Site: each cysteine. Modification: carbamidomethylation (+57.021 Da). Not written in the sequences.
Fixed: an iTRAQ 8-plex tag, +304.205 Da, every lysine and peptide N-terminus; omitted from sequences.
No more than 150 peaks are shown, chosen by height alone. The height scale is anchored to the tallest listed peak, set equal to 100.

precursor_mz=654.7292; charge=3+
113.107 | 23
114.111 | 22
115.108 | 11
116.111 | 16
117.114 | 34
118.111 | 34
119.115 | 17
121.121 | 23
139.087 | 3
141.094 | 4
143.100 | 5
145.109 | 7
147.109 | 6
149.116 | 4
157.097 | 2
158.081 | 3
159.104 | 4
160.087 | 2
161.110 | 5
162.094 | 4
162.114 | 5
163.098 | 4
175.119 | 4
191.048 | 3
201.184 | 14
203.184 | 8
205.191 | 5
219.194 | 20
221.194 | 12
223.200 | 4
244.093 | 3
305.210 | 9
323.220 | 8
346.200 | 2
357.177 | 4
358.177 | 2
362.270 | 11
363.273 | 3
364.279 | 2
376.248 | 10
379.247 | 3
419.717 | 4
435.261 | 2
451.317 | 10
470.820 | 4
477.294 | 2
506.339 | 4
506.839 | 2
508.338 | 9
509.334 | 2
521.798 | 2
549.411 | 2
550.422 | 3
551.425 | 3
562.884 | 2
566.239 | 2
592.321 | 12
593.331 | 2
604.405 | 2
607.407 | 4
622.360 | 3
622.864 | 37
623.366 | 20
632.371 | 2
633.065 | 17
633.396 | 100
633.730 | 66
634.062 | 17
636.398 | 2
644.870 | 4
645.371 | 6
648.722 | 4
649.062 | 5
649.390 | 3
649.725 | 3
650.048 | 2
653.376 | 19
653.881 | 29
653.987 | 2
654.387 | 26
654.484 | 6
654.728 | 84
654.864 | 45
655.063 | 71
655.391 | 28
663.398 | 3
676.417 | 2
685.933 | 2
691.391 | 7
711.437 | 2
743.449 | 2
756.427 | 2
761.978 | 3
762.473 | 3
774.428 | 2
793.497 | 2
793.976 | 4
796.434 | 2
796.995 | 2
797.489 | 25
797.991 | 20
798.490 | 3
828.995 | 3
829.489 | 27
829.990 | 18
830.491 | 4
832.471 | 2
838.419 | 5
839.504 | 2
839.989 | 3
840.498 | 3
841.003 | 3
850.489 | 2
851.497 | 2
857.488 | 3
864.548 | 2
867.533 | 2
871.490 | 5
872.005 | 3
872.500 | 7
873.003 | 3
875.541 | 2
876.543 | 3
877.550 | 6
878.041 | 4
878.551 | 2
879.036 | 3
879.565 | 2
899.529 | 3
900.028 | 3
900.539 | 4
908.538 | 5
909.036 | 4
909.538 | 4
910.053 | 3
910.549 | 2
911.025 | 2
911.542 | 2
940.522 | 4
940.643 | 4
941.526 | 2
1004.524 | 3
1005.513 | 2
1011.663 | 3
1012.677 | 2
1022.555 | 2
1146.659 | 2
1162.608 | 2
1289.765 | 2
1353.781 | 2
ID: ATDVM(ox)LAGKK
How sure: highly likely
Also possible: none
PTMs: oxidation on M5; Error: -4.6 ppm; Explained intensity: 48%; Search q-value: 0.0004; Residues the ladder does not order: G8-K9
Marked peaks: 451.317 y1 | 940.643 y3 | 470.820 y3 2+ | 1011.663 y4 | 506.339 y4 2+ | 562.884 y5 2+ | 636.398 y6 2+ | 685.933 y7 2+ | 743.449 y8 2+ | 793.976 y9 2+ | 376.248 b1 | 477.294 b2 | 592.321 b3 | 691.391 b4 | 838.419 b5 | 1022.555 b7 | 756.427 b9 2+ | 774.428 b5-CH4SO | 1004.524 b7-H2O | 663.398 a4 | 633.396 prec-CH4SO 3+ | 648.722 prec-H2O 3+ | 649.062 prec-NH3 3+ | 654.728 prec 3+ | 305.210 tag ion | 113.107 tag reporter | 114.111 tag reporter | 115.108 tag reporter | 116.111 tag reporter | 117.114 tag reporter | 118.111 tag reporter | 119.115 tag reporter | 121.121 tag reporter | 506.839 y4 2+ iso1 | 633.730 prec-CH4SO 3+ iso1 | 634.062 prec-CH4SO 3+ iso2 | 655.063 prec 3+ iso1

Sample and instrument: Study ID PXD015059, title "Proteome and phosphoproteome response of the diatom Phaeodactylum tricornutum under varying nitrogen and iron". Sampled organism(s): Phaeodactylum tricornutum. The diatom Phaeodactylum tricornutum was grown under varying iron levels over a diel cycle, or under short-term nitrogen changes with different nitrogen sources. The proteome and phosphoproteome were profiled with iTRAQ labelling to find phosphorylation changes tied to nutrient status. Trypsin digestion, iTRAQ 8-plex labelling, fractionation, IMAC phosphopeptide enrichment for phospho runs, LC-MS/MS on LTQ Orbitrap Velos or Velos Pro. Conditions of this sample: material: cells. The proteins had been digested by trypsin. Spectra were acquired on LTQ Orbitrap Velos.